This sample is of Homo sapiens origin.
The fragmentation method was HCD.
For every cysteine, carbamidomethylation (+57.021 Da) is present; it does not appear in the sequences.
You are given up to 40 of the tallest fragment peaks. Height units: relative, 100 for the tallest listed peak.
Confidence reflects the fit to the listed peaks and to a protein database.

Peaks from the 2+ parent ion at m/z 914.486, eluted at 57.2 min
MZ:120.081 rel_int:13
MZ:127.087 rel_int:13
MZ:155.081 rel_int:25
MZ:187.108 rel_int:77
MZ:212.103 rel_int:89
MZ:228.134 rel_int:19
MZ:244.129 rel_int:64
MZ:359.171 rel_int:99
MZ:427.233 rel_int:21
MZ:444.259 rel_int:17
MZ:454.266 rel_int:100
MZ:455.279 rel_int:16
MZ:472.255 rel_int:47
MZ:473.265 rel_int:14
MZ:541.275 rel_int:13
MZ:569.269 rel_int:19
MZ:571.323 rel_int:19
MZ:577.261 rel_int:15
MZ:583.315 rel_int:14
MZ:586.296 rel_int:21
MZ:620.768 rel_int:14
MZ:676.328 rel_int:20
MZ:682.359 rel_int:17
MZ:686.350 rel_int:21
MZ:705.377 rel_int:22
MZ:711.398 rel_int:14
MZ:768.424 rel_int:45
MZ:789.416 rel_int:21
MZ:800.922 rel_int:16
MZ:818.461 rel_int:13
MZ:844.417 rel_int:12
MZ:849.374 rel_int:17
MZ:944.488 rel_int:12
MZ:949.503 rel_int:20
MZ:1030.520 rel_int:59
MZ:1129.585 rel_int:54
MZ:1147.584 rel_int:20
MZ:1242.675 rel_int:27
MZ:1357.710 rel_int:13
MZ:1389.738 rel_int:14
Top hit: LNPNFLVDFGKEPLGPA
Estimated confidence: very strong, 99%
Lower-ranked matches: none close
Modified residues: none; Theoretical neutral mass: 1826.9567 Da; Explained intensity: 75%; Backbone bonds with an ion: 10 of 16; Protein: Methanethiol oxidase (SELENBP1, Q13228); Position in protein: 438-454; Organism: Homo sapiens; Stretches of unproven order: L1-N2, P3-N4, D8-F9, K11-E12, P13-L14, P16-A17
Matched peaks:
ion	m/z
imm. F	120.081
internal GP-CO	127.087
internal GP	155.081
y2	187.108
internal NP	212.103
b2	228.134
y3	244.129
internal PNF	359.171
y5	454.266
internal PNFL	472.255
b5-NH3	569.269
internal PNFLV	571.323
b5	586.296
b6-NH3	682.359
internal PNFLVD	686.350
y7	711.398
y8	768.424
y15++	800.922
y10	1030.520
y11	1129.585
y12	1242.675
y13	1389.738